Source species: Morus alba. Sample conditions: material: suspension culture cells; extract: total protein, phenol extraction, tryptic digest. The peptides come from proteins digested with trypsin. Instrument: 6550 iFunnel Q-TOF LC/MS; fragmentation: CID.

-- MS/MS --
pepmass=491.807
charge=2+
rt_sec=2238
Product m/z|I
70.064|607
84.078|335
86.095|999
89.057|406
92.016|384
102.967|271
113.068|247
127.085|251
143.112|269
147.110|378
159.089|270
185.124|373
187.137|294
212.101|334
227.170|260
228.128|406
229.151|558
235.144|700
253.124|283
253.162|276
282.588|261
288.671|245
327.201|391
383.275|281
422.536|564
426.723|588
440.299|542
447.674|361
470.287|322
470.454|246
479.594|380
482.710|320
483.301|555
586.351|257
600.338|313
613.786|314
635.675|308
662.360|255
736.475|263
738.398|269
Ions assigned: nothing assigned
Hits: none found
Observed mass: 981.599 Da